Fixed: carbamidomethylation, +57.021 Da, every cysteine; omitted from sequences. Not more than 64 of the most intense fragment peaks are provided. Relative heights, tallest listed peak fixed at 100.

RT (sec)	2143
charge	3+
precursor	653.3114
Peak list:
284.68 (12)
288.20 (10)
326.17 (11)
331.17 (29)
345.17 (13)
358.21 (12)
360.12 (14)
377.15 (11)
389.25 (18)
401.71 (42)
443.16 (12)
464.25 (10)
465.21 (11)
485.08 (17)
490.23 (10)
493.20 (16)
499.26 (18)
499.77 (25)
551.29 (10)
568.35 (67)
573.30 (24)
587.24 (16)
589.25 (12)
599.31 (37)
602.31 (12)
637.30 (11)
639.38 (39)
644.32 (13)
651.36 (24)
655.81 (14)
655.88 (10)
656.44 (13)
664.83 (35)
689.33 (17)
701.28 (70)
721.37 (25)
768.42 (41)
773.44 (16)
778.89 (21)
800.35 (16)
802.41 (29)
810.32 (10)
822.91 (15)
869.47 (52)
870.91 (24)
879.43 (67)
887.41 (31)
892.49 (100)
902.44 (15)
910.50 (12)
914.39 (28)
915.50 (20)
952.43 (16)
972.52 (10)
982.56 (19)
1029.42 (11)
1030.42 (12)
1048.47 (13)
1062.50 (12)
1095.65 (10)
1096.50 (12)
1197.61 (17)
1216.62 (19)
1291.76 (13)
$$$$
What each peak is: 599.31 = y11^2 | 664.83 = y12^2 | 721.37 = y13^2 | 773.44 = y7 | 778.89 = y14^2 | 870.91 = y16-NH3^2 | 879.43 = y16^2 | 892.49 = y8-H2O | 910.50 = y8 | 1030.42 = b10-H2O | 1197.61 = y11
Potential peptides:
* AENSDLMGTEHGEILDVK (0.90)
Modifications: none; Chemical formula: C81H132N22O32S; Monoisotopic mass: 1956.9099 Da; Mass error: +1.3 ppm; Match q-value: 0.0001; Observed mass: 1956.912 Da; Order not fixed by the main ion series: A1-E2, N3-S4, G8-E10, G12-K18
Likely co-fragmented peptide: VAPEEHPVLLTEAPLNPK/3 at m/z 652.03, with 358.21 = y3 | 568.35 = y5 | 639.38 = y6 | 768.42 = y7 | 869.47 = y8 | 972.52 = b9 | 982.56 = y9 | 1095.65 = y10 | 1291.76 = y12

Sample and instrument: Sample origin: Arabidopsis thaliana. The sample: extract: IgG bead affinity purification, in-gel tryptic digest. The proteins were cleaved with trypsin. Data were collected on maXis.